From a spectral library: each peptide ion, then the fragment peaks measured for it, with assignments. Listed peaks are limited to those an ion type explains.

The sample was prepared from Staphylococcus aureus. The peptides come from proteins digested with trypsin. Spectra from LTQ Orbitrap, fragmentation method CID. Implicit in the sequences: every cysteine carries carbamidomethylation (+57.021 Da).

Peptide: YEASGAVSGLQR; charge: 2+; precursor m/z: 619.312
265.119	19	a2
293.114	36	b2
303.178	7	y2
364.151	16	b3
416.263	4	y3
433.172	8	b4-H2O
451.182	10	b4
473.284	41	y4
508.200	5	b5
551.247	3	a6
560.316	100	y5
561.231	14	b6-H2O
579.242	18	b6
610.307	39	p-H2O++
650.314	5	a7
659.384	51	y6
660.299	15	b7-H2O
678.309	34	b7
730.421	17	y7
747.332	9	b8-H2O
765.342	21	b8
787.443	48	y8
856.472	3	y9-H2O
874.474	52	y9
935.448	7	b10
945.511	97	y10
1063.504	8	b11
Estimated confidence: very high